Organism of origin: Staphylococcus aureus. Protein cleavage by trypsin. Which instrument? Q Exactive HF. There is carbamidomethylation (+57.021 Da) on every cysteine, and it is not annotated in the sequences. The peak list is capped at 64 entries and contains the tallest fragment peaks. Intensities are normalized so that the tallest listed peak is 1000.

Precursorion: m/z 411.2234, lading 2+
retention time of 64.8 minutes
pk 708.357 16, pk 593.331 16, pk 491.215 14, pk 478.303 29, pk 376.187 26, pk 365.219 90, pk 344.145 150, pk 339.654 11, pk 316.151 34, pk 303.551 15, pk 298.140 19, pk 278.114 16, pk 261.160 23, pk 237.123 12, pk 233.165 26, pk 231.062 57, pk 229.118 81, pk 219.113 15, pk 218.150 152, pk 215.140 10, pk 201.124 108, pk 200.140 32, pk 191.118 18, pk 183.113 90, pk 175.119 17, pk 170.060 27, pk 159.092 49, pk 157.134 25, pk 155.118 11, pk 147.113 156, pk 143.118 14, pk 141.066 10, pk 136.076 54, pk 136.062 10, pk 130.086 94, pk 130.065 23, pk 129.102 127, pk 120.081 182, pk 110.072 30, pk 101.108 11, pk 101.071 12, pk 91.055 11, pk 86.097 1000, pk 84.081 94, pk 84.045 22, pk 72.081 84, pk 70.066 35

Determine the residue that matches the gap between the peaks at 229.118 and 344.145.
They sit 115.027 apart, and that matches aspartate (D) (residue mass 115.027).

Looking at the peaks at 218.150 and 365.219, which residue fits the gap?
With a residue mass of 147.068, phenylalanine (F) matches the gap of 147.069.

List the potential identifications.
LDDLFAK
ID confidence: high, 99%

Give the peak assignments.
imm L/I: 86.097
imm F: 120.081
y1: 147.113
y2: 218.150
b3: 344.145
y1-H2O: 129.102
a2: 201.124
imm K-NH3: 84.081
y1-NH3: 130.086
y3: 365.219
b2: 229.118
int(DD): 231.062
a3: 316.151
y2-H2O: 200.140
y4: 478.303
int(DLF): 376.187
int(LF-CO): 233.165
int(LF): 261.160
int(FA-CO): 191.118
y6: 708.357
y5: 593.331
int(FA): 219.113
int(DDLF): 491.215
imm K: 101.108

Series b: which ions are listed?
b2 and b3.